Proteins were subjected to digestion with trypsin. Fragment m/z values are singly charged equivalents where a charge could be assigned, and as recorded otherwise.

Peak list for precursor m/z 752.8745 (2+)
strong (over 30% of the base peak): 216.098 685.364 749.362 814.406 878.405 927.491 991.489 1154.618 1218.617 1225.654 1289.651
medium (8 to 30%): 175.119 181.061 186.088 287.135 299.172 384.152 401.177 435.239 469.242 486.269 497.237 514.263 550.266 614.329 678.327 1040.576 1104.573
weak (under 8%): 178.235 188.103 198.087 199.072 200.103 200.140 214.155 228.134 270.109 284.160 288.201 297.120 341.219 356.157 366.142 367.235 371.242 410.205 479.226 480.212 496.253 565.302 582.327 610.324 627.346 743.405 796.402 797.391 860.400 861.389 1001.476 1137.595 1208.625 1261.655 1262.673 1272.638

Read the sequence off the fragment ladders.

Precursor: m/z 752.8745; charge: 2+; neutral mass: 1503.734 Da.

From a start of water plus a proton (19.018), the y ions read from the C-terminal end:
y1 175.119: +156.101 = R
y2 288.201: +113.082 = L/I
y3 435.239: +147.038 = M(+15.99)
y4 550.266: +115.027 = D
y5 678.327: +128.061 = Q
y6 749.362: +71.035 = A
y7 878.405: +129.043 = E
y8 991.489: +113.084 = L/I
y9 1104.573: +113.084 = L/I
y10 1218.617: +114.044 = N
y11 1289.651: +71.034 = A
Taking the last y ion from MH+ leaves 215.09 = perhaps N + T, or Q + S (order unknown)

Here is the b series, read from the N-terminus and starting from a proton (1.007):
b2 216.098: +215.091 = perhaps N + T, or Q + S (order unknown)
b3 287.135: +71.037 = A
b4 401.177: +114.042 = N
b5 514.263: +113.086 = L/I
b6 627.346: +113.083 = L/I

That gives [215.091]ANLLEAQDM(ox)LR; these steps do not settle the rest. Each L may be isoleucine.

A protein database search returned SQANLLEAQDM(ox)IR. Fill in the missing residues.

The gap of 215.091 is SQ, calculated 215.091.
The peptide's calculated mass is 1503.735 Da.

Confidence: 0.99
Peaks accounted for:
y8	991.489
y7	878.405
y8-CH4SO	927.491
y7-CH4SO	814.406
b2	216.098
y6	749.362
y11-CH4SO	1225.654
y11	1289.651
y10-CH4SO	1154.618
y6-CH4SO	685.364
y10	1218.617
y9-CH4SO	1040.576
b3	287.135
y9	1104.573
b5	514.263
y5	678.327
b4	401.177
int. ANL	299.172
b4-NH3	384.152
a5	486.269
b5-NH3	497.237
int. AN	186.088
y4	550.266
y3	435.239
y1	175.119
y5-CH4SO	614.329
y3-CH4SO	371.242
y7-H2O	860.400
b2-NH3	199.072
y8++	496.253
y2	288.201
b6-NH3	610.324
int. NL	228.134
int. NL-CO	200.140
b2-H2O	198.087
b6	627.346
int. NLL	341.219
int. QA	200.103
y11-NH3	1272.638
b3-NH3	270.109
a2	188.103